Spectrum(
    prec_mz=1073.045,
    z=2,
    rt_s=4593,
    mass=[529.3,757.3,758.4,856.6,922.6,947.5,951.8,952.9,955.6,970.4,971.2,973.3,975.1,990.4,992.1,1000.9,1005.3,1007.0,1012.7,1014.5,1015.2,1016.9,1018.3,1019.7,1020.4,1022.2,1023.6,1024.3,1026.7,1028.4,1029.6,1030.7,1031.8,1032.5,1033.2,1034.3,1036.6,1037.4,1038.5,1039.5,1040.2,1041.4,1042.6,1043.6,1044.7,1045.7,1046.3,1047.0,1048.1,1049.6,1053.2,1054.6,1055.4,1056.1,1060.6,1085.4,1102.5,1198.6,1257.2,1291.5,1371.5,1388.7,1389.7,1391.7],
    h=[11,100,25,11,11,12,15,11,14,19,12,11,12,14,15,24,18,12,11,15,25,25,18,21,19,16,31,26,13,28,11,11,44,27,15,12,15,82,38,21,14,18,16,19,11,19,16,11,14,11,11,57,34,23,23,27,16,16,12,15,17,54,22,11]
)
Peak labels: 757.3 = y(6), 1388.7 = b(12), 1085.4 = y(9), 758.4 = y(6) isotope, 1060.6 = b(9), 1389.7 = b(12) isotope, 970.4 = y(8), 1198.6 = y(10), 971.2 = y(8) isotope, 947.5 = b(8)
Peptide: SLYDQINLIDNVPEDQLR (prob. 90%)
Molecular formula: C93H149N25O33 | Theoretical neutral mass: 2144.0750 Da | Explained intensity: 23% | Bond coverage: 4 of 17 | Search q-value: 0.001 | Precursor neutral mass: 2144.075 Da | Peptide ends: one end was not made by the enzyme | Stretches of unproven order: S1-L8, N11-V12, P13-R18

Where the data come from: Peptides were produced with trypsin as the protease. For these spectra the fragmentation method was CID. Fragment masses are of low resolution, good to about 0.5 m/z.